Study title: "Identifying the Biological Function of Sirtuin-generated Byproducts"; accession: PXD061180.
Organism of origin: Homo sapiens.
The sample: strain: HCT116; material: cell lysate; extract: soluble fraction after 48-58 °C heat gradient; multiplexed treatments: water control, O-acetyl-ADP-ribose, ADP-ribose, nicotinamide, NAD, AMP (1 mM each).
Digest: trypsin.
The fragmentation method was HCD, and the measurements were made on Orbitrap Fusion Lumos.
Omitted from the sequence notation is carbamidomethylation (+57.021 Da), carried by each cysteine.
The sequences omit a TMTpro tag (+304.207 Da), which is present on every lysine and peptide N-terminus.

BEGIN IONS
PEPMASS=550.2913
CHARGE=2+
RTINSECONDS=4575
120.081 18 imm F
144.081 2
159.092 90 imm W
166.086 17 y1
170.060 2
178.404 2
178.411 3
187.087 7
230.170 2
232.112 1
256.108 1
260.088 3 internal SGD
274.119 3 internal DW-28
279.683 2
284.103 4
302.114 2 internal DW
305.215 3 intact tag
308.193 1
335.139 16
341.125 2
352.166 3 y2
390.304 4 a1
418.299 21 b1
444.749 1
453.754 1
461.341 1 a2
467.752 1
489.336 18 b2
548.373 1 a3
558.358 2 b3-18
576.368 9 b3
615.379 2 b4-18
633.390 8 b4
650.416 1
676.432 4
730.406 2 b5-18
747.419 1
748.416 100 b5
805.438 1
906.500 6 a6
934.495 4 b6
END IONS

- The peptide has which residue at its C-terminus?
  Phenylalanine (F).

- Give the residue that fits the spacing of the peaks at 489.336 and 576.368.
  Delta = 87.032; match: serine (S) (residue mass 87.032).

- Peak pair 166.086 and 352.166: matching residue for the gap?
  The spacing comes out at 186.080. That corresponds to tryptophan (W), residue mass 186.079.

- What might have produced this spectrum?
    LASGDWF (prob. 0.99)

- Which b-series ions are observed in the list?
  b1, b2, b3, b4, b5 and b6.

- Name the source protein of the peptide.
  Serine/threonine-protein phosphatase 2A 65 kDa regulatory subunit A beta isoform (PPP2R1B, P30154), residues 147 to 153.

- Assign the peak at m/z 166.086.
  m/z 166.086 is y1: the last residue (F), charge 1+.